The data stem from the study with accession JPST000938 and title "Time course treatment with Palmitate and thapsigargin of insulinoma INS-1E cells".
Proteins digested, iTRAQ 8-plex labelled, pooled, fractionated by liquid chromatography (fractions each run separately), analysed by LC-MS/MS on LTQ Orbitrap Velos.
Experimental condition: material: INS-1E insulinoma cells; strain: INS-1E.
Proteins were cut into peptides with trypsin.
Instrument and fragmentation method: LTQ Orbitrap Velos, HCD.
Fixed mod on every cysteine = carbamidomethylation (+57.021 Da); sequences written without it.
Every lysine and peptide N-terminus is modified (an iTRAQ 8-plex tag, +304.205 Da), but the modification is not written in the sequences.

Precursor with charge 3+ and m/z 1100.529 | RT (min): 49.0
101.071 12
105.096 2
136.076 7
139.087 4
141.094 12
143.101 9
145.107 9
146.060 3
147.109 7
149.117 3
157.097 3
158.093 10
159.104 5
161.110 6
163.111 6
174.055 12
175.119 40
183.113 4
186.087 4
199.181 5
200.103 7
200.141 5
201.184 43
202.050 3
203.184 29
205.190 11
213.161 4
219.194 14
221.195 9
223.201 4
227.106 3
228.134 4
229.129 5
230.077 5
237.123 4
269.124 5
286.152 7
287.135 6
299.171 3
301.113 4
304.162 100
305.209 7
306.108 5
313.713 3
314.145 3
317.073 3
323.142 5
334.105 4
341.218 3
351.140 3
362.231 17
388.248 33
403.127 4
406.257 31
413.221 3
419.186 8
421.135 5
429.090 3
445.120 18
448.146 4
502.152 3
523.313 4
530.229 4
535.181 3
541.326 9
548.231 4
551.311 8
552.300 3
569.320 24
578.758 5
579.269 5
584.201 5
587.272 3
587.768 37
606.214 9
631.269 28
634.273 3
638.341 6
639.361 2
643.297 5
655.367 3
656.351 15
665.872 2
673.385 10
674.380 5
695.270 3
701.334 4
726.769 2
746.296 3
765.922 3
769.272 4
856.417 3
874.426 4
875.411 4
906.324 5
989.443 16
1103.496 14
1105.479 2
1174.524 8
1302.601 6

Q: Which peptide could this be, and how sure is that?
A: TYSW(diox)DNAQVLLVGNKCDM(ox)EDER (prob. 0.90)

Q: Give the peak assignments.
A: 304.162 is y(2), 175.119 is y(1), 406.257 is b(1), 631.269 is y(5)-CH4SO, 569.320 is b(2), 989.443 is b(5), 656.351 is b(3), 1103.496 is b(6), 101.071 is immonium Q, 158.093 is y(1)-NH3, 541.326 is a(2), 551.311 is b(2)-H2O, 419.186 is y(3), 1174.524 is b(7), 305.209 is cleaved tag, 286.152 is y(2)-H2O, 136.076 is immonium Y, 287.135 is y(2)-NH3, 638.341 is b(3)-H2O, 1302.601 is b(8), 421.135 is internal SW(diox)D, 584.201 is internal YSW(diox)D, 906.324 is y(7)-CH4SO, 548.231 is y(4), 448.146 is internal W(diox)DN, 301.113 is internal DNA, 403.127 is internal SW(diox)D-H2O, 874.426 is b(4), 530.229 is y(4)-H2O, 314.145 is internal NAQ, 299.171 is internal AQV, 746.296 is y(6)-CH4SO, 856.417 is b(4)-H2O, 695.270 is y(5), 341.218 is internal QVL, 413.221 is internal NAQV, 535.181 is internal SW(diox)DN

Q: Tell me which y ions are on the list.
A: y1, y2, y3, y4 and y5.

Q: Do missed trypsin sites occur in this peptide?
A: No cut occurred after K15, so the count is 1.

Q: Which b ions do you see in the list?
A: b1, b2, b3, b4, b5, b6, b7 and b8.

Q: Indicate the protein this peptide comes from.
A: Ras-related protein Rab-3A (Rab3a, P63012, Rattus norvegicus), residues 122 to 143.